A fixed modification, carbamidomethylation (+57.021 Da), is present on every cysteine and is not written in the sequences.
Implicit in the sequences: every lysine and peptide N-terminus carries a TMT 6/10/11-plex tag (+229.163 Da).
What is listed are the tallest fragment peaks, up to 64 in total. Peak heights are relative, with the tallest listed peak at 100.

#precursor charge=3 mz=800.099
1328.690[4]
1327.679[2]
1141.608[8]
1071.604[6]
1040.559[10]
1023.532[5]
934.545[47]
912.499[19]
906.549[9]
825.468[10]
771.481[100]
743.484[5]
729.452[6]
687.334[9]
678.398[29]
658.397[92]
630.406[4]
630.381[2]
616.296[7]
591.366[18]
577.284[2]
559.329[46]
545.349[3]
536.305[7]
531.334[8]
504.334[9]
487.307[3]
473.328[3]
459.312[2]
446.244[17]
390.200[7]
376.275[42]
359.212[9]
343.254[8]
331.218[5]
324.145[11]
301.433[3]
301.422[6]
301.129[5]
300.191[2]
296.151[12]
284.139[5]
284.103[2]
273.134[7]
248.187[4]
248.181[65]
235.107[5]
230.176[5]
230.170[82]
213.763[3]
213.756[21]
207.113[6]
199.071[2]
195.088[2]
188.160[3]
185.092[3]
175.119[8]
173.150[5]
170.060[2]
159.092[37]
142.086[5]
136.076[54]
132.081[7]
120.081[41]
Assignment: ESLVLYHWTQSFSSQK
Match confidence: 0.99
Theoretical neutral mass: 2397.2734 Da | Share of listed intensity explained: 79% | Protein: Ganglioside-induced differentiation-associated protein 1-like 1 (Gdap1l1, Q8VE33) | Location: 45-60 | Observed mass: 2397.275 Da
Annotated peaks:
376.275  y1
504.334  y2
591.366  y3
678.398  y4
825.468  y5
912.499  y6
1040.559  y7
1141.608  y8
1327.679  y9
359.212  b1
446.244  b2
559.329  b3
658.397  b4
771.481  b5
934.545  b6
1071.604  b7
536.305  b7^2+
487.307  y2-NH3
1023.532  y7-NH3
331.218  a1
531.334  a3
630.406  a4
743.484  a5
906.549  a6
207.113  int SF-CO
235.107  int SF
273.134  int YH-CO
296.151  int HW-CO
300.191  int SLV
301.129  int YH
324.145  int HW
120.081  Imm-F
136.076  Imm-Y
159.092  Imm-W
230.170  tag ion

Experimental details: Sample species: Mus musculus. The sample: run type: fraction series; material: hippocampus; time: 12 months of age; extract: RIPA-insoluble fraction (8 M urea, 2% SDS); tmt mix: wild type and N40K transgenic; fraction: 30. The digesting enzyme was trypsin. Spectra were recorded on Q Exactive HF using HCD fragmentation.